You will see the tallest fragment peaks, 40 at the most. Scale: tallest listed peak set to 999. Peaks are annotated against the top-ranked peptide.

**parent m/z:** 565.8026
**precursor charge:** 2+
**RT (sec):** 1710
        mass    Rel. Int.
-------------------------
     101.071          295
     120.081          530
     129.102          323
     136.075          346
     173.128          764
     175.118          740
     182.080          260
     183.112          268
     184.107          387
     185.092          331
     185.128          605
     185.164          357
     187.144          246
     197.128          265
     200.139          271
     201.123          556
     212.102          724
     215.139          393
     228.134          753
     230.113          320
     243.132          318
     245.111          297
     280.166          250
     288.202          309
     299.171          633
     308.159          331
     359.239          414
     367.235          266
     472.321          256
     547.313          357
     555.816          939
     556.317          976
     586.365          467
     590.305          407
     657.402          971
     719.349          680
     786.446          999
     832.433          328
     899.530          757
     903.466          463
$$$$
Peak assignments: 175.118 is y1 +R, 288.202 is y2 +L, 359.239 is y3 +A, 590.305 is y5 +AC[+57.0215], 719.349 is y6 +E, 832.433 is y7 +L, 903.466 is y8 +A, 228.134 is b2 +LN, 299.171 is b3 +A, 200.139 is a2
Leading candidate: LNALEAC[+57.0215]ALR 0.30 or LNAIEAC[+57.0215]AIR 0.30 or LNAIEAC[+57.0215]ALR 0.30
The I/L forms fit the peaks equally well.
Observed mass: 1129.591 Da
Likely also present: QTIEANLALR, charge 2, m/z 564.82; its peaks: 230.113 is b2, 472.321 is y4, 586.365 is y5, 657.402 is y6, 786.446 is y7, 899.530 is y8

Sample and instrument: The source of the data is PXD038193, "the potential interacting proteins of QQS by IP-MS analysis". Source species: Arabidopsis thaliana. Recorded for this sample: material: anthers; time: flower stage 12-15; genotype: wild type; extract: anti-FLAG immunoprecipitation. The protease used was trypsin. Instrument: LTQ (fragmentation by HCD).